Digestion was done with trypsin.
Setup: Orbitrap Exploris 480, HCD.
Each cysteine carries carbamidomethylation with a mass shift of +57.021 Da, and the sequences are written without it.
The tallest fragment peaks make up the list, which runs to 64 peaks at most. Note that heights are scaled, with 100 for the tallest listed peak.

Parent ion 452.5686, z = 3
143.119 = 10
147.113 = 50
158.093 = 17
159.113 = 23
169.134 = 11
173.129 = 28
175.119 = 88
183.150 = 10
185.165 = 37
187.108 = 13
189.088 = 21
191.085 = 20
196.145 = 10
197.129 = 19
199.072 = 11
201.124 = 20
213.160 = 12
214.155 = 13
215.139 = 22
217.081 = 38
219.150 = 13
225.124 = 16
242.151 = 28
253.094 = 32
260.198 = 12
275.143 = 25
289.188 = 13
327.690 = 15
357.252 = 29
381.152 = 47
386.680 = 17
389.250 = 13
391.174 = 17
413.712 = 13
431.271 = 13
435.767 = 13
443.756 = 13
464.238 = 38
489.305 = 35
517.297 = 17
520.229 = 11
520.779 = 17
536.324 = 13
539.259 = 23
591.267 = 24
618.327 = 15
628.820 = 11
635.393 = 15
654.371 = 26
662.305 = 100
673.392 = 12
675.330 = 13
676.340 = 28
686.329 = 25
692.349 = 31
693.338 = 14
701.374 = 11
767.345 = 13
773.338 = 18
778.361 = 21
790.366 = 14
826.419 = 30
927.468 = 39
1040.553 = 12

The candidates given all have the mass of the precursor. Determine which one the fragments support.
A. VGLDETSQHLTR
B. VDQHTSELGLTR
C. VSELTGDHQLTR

C (VSELTGDHQLTR). How many b and y ions does each candidate match? 5 for A, 3 for B and 12 for C.

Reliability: 99%
Marked peaks: 158.093 [y1-NH3] | 159.113 [a2] | 175.119 [y1] | 187.108 [b2] | 327.690 [y5^2+] | 381.152 [DHQ internal] | 389.250 [y3] | 413.712 [y7^2+] | 464.238 [y8^2+] | 520.779 [y9^2+] | 628.820 [y11^2+] | 654.371 [y5] | 826.419 [y7] | 927.468 [y8] | 1040.553 [y9]